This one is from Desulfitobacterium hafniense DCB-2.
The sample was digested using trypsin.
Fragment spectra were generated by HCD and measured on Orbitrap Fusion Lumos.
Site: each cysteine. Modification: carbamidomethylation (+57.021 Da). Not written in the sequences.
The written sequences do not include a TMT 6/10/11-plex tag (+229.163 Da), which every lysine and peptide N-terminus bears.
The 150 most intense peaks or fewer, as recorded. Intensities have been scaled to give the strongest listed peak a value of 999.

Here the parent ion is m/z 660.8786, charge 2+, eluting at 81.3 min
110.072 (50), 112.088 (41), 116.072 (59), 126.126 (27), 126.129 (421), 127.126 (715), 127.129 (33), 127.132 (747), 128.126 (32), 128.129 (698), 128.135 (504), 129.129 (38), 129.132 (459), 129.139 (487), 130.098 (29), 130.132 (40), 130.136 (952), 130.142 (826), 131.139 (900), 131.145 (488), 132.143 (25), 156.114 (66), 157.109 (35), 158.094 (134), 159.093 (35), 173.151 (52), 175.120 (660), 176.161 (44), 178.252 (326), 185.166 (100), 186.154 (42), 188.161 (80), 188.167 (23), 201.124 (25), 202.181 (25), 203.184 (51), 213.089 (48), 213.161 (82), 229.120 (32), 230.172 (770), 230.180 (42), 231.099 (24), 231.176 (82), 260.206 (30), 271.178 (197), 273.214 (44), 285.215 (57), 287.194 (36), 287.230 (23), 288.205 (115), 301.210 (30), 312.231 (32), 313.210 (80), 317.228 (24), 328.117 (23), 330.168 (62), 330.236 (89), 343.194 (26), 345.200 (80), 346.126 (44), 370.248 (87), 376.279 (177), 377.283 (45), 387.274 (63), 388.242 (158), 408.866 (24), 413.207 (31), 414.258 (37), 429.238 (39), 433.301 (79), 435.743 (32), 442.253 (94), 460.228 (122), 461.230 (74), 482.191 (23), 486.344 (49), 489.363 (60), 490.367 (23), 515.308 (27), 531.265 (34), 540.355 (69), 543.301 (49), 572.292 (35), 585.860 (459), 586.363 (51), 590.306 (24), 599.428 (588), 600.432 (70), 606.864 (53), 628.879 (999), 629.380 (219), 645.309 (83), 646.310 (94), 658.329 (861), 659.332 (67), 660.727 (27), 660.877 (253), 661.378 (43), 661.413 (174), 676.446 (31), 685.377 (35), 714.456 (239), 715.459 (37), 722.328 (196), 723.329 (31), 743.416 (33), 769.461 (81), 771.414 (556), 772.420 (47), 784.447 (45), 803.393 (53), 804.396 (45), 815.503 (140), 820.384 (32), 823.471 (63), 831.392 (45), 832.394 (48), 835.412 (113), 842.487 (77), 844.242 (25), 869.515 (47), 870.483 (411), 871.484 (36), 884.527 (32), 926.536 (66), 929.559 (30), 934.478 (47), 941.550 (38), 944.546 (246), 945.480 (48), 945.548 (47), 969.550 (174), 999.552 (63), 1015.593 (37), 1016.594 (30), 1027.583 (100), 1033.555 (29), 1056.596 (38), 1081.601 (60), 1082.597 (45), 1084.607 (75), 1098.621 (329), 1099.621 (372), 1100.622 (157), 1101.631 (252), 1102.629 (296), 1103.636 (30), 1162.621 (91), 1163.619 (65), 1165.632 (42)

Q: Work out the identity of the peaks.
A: 175.120: y1 +R | 288.205: y2 +L | 387.274: y3 +V | 486.344: y4 +V | 599.428: y5 +L | 714.456: y6 +D | 815.503: y7 +T | 944.546: y8 +E | 722.328: b4 | 835.412: b5 +L | 934.478: b6 +V | 1033.555: b7 +V | 157.109: y1-H2O | 158.094: y1-NH3 | 271.178: y2-NH3 | 370.248: y3-NH3 | 926.536: y8-H2O | 442.253: b2-CH4SO | 543.301: b3-CH4SO | 658.329: b4-CH4SO | 771.414: b5-CH4SO | 870.483: b6-CH4SO | 969.550: b7-CH4SO | 628.879: prec-CH4SO 2+ | 660.877: prec 2+ | 312.231: int(LVV) | 328.117: int(ETD-H2O) | 330.168: int(TDL) | 346.126: int(ETD) | 429.238: int(TDLV) | 112.088: R-NH3 immonium | 230.172: tag ion | 126.126: reporter | 126.129: reporter | 127.126: reporter | 127.129: reporter | 127.132: reporter | 128.126: reporter | 128.129: reporter | 128.135: reporter | 129.129: reporter | 129.132: reporter | 129.139: reporter | 130.132: reporter | 130.136: reporter | 130.142: reporter | 131.139: reporter | 131.145: reporter | 132.143: reporter isotope | 231.176: tag ion isotope | 600.432: y5 isotope | 629.380: prec-CH4SO 2+ isotope | 659.332: b4-CH4SO isotope | 661.378: prec 2+ isotope | 715.459: y6 isotope | 723.329: b4 isotope | 772.420: b5-CH4SO isotope | 871.484: b6-CH4SO isotope | 945.548: y8 isotope

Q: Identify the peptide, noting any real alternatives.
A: M[Oxidation]ETDLVVLR (confidence 99%)

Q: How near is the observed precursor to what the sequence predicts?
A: Referenced to the computed m/z of 660.8734, the error is +7.9 ppm.

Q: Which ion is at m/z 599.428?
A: m/z 599.428 is due to y5, that is, the last 5 residues (LVVLR), charge 1+.

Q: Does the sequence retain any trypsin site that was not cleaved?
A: Missed cleavages: none.

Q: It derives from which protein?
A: Uncharacterized protein (Dhaf_1484, B8FP11), residues 59 to 67.